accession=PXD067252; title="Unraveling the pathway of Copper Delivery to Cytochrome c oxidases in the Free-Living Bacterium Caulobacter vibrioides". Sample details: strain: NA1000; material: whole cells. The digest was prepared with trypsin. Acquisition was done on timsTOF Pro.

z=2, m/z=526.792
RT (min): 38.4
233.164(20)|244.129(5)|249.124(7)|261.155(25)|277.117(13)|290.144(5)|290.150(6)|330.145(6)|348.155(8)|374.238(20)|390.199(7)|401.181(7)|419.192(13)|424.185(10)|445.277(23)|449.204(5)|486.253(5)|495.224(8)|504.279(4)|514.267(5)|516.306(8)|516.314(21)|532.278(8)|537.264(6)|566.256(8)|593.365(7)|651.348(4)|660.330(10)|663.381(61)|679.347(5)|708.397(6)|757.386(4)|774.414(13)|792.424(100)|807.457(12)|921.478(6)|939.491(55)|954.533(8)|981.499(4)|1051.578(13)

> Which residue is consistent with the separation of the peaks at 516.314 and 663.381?
Gap of 147.067 observed, consistent with residue mass 147.068 for phenylalanine (F).

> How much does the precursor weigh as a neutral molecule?
From (m/z − 1.00728) × 2 we get 1051.569 Da.

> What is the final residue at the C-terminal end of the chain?
Lysine, K.

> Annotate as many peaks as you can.
792.424 b7 | 663.381 y6 | 939.491 y8 | 261.155 b2 | 445.277 y4 | 516.314 y5 | 374.238 y3 | 233.164 a2 | 774.414 b7-H2O | 277.117 internal FE | 419.192 internal EFAA | 424.185 internal FEF | 348.155 internal EFA | 495.224 internal FEFA | 390.199 b3 | 249.124 internal FE-CO | 921.478 y8-H2O | 537.264 b4 | 290.150 internal FAA | 330.145 internal EFA-H2O | 679.347 b6 | 244.129 y2-NH3 | 651.348 a6

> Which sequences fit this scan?
IFEFAALNK
Reliability: 99%

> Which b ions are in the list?
b2, b3, b4, b6 and b7.

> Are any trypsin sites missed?
None present.

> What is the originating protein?
TonB accessory protein exbB (exbB, A0A0H3CAE9), residues 112 to 120.

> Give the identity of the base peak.
At m/z 792.424: b7, corresponding to the first 7 residues (IFEFAAL), charge 1+.